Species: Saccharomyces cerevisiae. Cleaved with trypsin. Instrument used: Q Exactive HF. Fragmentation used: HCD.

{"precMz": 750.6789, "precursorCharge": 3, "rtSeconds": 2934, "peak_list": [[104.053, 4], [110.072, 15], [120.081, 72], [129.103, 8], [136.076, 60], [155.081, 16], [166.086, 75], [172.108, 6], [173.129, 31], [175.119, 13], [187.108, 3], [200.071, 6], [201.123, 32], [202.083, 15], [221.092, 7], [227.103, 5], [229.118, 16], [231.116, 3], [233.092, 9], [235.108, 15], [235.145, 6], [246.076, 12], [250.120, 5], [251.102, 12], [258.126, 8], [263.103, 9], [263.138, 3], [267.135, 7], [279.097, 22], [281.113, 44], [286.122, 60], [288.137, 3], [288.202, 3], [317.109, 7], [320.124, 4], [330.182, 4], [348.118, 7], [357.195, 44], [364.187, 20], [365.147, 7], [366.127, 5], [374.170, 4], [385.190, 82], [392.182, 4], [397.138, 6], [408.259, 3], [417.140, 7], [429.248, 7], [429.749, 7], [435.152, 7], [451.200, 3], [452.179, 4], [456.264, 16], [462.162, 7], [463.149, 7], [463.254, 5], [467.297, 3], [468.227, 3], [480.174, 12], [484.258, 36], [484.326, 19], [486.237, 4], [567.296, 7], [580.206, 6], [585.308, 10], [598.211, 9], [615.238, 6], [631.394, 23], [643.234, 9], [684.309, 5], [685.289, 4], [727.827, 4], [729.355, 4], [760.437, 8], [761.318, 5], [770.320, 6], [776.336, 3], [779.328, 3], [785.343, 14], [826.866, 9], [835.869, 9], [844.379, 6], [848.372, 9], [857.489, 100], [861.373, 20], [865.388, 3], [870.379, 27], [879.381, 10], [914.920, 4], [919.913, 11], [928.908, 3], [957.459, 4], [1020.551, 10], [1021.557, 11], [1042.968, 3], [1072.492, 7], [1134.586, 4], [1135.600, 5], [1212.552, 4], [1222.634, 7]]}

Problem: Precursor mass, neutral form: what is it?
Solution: The expression (m/z − 1.00728) × 3 evaluates to 2249.015 Da.

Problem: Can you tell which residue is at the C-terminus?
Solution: Phenylalanine, i.e. F.

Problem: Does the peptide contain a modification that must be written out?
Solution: No, there is none to report.

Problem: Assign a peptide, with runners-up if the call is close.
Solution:
  TVYVEHDIDGTHSDTSVLDF | 99%

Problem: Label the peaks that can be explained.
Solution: 110.07 immonium H, 120.08 immonium F, 136.08 immonium Y, 166.09 y(1), 173.13 a(2), 201.12 b(2), 263.10 y(2)-H2O, 281.11 y(2), 364.19 b(3), 374.17 int. YVE-H2O, 392.18 int. YVE, 463.25 b(4), 684.31 b(12)^2+, 727.83 b(13)^2+, 729.36 b(6), 776.34 b(14)-H2O^2+, 785.34 b(14)^2+, 826.87 b(15)-H2O^2+, 835.87 b(15)^2+, 844.38 b(7), 865.39 y(8)-H2O, 870.38 b(16)-H2O^2+, 879.38 b(16)^2+, 919.91 b(17)-H2O^2+, 928.91 b(17)^2+, 957.46 b(8), 1042.97 b(19)^2+, 1072.49 b(9), 1212.55 b(11)-H2O